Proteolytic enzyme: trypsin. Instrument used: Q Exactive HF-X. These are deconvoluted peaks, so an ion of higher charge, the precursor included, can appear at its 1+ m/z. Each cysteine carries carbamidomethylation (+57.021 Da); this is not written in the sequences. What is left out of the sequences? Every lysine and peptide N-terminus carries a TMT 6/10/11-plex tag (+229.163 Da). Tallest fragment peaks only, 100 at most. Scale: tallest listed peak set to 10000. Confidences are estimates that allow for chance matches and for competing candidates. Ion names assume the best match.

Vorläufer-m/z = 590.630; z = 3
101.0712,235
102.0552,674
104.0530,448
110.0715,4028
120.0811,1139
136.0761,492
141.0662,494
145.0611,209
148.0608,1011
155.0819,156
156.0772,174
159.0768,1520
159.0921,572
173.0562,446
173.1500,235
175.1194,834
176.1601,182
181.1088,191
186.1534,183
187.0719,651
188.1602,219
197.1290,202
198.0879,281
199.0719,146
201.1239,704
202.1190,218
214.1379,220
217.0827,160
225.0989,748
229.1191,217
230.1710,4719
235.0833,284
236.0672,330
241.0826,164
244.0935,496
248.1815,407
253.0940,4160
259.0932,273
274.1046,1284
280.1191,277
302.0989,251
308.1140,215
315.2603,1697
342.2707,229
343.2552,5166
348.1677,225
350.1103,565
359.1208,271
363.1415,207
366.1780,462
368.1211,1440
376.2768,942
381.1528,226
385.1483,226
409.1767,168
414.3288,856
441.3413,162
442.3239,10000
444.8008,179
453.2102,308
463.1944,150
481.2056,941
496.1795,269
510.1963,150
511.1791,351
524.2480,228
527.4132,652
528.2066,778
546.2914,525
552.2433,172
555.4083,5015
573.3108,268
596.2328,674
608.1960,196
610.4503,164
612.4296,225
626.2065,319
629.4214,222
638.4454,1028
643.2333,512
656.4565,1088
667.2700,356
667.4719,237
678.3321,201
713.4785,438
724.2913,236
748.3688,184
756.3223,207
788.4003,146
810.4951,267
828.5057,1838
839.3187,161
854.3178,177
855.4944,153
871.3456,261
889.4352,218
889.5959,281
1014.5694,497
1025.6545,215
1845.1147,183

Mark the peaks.
148.06 y1, 528.21 y4, 643.23 y5, 756.32 y6, 871.35 y7, 343.26 b1, 442.32 b2, 555.41 b3, 656.46 b4, 713.48 b5, 828.51 b6, 1014.57 b8, 259.09 y2-NH3, 510.20 y4-H2O, 511.18 y4-NH3, 626.21 y5-NH3, 854.32 y7-NH3, 638.45 b4-H2O, 810.50 b6-H2O, 315.26 a1, 414.33 a2, 527.41 a3, 141.07 internal TG-H2O, 145.06 internal GD-CO, 159.08 internal TG, 173.06 internal GD, 187.07 internal DA, 201.12 internal DI-CO, 225.10 internal DH-CO, 229.12 internal DI, 244.09 internal DQ, 253.09 internal DH, 274.10 internal TGD, 302.10 internal DAD, 359.12 internal GDAD, 366.18 internal IDH, 368.12 internal DHD, 381.15 internal HDQ, 481.21 internal DIDH, 496.18 internal DHDQ, 101.07 imm(Q), 102.06 imm(E), 110.07 imm(H), 230.17 whole tag

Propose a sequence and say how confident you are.
IVITGDADIDHDQE
Certainty: 99%
Alternative assignments: none in contention

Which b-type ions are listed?
b1, b2, b3, b4, b5, b6 and b8.

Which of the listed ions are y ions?
y1, y4, y5, y6 and y7.

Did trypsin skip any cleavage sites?
Count: 0.